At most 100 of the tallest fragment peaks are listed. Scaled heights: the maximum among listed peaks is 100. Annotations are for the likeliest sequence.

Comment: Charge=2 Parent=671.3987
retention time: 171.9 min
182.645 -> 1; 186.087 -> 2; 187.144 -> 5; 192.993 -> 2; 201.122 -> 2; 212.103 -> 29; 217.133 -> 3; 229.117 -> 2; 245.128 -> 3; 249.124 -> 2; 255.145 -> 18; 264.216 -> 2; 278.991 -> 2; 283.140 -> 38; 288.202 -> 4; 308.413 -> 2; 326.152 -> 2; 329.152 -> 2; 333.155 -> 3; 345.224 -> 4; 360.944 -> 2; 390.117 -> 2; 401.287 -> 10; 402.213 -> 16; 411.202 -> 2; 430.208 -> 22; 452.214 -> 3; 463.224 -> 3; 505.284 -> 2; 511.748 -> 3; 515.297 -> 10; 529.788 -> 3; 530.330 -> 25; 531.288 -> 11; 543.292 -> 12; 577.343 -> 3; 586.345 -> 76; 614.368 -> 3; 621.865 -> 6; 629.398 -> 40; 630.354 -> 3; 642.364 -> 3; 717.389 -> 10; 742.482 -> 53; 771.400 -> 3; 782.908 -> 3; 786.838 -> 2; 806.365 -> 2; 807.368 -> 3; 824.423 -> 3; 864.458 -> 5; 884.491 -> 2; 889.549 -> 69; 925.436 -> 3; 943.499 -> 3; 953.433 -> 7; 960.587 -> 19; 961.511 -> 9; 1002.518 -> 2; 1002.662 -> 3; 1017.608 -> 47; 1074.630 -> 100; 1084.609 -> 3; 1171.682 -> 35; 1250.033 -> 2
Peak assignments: 288.202 y2 +LR, 401.287 y3 +I, 530.330 y4 +E, 629.398 y5 +V, 742.482 y6 +L, 889.549 y7 +F, 960.587 y8 +A, 1017.608 y9 +G, 1074.630 y10 +G, 1171.682 y11 +P, 586.345 y11++, 621.865 y12++ +A, 577.343 y11-H2O++, 186.087 internal-GGA, 201.122 internal-VE-CO, 212.103 internal-PGG, 229.117 internal-VE, 283.140 internal-APGG, 333.155 internal-GGAF, 430.208 internal-PGGAF, 543.292 internal-PGGAFL
Proposed peptide: VAPGGAFLVEILR
Certainty: very high
Monoisotopic mass: 1340.7816 Da; Backbone bonds with an ion: 11 of 12; Precursor neutral mass: 1340.783 Da; Residues the ladder does not order: L12-R13
Likely co-fragmented peptide: FMLHYNFPPFSVGEIGR/3 at m/z 671.00, with 345.224 y3, 531.288 y5, 630.354 y6, 717.389 y7, 806.365 b6, 864.458 y8, 953.433 b7, 961.511 y9

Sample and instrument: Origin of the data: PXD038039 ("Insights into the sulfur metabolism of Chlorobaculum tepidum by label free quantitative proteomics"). The analysed material came from Chlorobaculum tepidum TLS. Digestion of the proteins employed trypsin. Fragmentation used: HCD.